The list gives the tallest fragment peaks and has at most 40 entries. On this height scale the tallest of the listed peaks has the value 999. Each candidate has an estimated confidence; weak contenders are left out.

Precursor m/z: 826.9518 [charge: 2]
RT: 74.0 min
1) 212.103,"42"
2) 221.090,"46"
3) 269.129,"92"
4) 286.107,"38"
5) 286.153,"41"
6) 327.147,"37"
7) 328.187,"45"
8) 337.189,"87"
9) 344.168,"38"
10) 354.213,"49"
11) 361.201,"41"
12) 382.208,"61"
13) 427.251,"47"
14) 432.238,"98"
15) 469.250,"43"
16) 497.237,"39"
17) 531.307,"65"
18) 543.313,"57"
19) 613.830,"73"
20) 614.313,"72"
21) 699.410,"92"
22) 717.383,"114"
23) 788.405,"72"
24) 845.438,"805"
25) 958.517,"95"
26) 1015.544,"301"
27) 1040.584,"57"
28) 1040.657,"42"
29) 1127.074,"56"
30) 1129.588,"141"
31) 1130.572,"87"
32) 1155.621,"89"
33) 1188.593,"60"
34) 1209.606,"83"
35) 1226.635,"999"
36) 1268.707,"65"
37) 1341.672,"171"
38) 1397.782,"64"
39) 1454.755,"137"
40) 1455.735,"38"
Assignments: y2+ 361.201; y3+ 432.238; y4+ 531.307; y5+ 717.383; y6+ 788.405; y7+ 845.438; y8+ 958.517; y9+ 1015.544; y10+ 1129.588; y11+ 1226.635; y11++ 613.830; y12+ 1341.672; y13+ 1454.755; b4+ 427.251; y2-NH3+ 344.168; y11-NH3+ 1209.606; PN internal 212.103; WV internal 286.153; VLD internal 328.187; PNGI internal 382.208
Peptide candidates:
1) VVLDPNGIGAWVAWR, probability 0.99
PTMs: none; Calculated monoisotopic mass: 1651.8835 Da; Intensity explained: 74%; Bond coverage: 12 of 14; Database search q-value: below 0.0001

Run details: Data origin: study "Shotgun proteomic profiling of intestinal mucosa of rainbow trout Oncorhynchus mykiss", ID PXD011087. The sample derives from Oncorhynchus mykiss. Rainbow trout were bath-exposed to Yersinia ruckeri biotype 1 (CSF007-82) or biotype 2 (A7959-11), or mock-exposed to sterile broth, and the posterior intestinal mucosa was sampled to profile proteome changes. Pools of three fish form three biological replicates per group; these runs are the information-dependent acquisition runs at 3 days post exposure. Protease: trypsin. Spectra were acquired on TripleTOF 5600.